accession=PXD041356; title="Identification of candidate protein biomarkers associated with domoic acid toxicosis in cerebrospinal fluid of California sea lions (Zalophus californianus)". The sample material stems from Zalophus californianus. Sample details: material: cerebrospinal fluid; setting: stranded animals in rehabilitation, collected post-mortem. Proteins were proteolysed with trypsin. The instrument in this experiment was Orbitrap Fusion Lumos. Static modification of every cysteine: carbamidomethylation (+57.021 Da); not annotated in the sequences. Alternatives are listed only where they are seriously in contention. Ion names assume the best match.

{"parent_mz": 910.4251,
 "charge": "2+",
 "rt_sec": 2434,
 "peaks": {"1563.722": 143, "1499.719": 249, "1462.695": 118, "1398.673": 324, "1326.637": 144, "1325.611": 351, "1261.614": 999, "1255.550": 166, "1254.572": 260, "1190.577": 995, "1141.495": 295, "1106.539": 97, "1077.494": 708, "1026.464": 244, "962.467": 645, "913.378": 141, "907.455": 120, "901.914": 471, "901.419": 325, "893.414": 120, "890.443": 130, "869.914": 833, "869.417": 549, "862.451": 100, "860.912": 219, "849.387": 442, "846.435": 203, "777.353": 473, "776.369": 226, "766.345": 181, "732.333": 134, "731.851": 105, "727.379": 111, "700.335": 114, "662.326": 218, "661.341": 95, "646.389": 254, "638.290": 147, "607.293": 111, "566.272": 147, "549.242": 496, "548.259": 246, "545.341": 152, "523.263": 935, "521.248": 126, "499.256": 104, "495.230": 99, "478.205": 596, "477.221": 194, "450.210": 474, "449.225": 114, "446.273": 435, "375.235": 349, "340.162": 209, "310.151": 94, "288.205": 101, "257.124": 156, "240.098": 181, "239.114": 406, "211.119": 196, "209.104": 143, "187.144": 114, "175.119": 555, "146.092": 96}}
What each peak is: 175.119 [y1 +R]; 523.263 [y4 +SFN]; 638.290 [y5 +D]; 766.345 [y6 +Q]; 913.378 [y7 +M(ox)]; 1026.464 [y8 +I]; 1141.495 [y9 +D]; 1254.572 [y10 +L]; 1325.611 [y11 +A]; 1563.722 [y13 +TH]; 257.124 [b2 +QQ]; 495.230 [b4 +TH]; 566.272 [b5 +A]; 907.455 [b8 +LDI]; 849.387 [y7-CH4SO]; 962.467 [y8-CH4SO]; 1077.494 [y9-CH4SO]; 1190.577 [y10-CH4SO]; 1261.614 [y11-CH4SO]; 1398.673 [y12-CH4SO]; 1499.719 [y13-CH4SO]; 239.114 [b2-H2O]; 240.098 [b2-NH3]; 340.162 [b3-H2O]; 477.221 [b4-H2O]; 478.205 [b4-NH3]; 548.259 [b5-H2O]; 549.242 [b5-NH3]; 661.341 [b6-H2O]; 662.326 [b6-NH3]; 776.369 [b7-H2O]; 777.353 [b7-NH3]; 890.443 [b8-NH3]; 901.419 [p-H2O++]; 901.914 [p-NH3++]; 209.104 [internal HA]; 310.151 [internal THA]
ID: QQTHALDIM(ox)QDSFNR 99%
Formula: C75H118N24O27S
Calculated monoisotopic mass: 1818.8319 Da
Precursor neutral mass: 1818.836 Da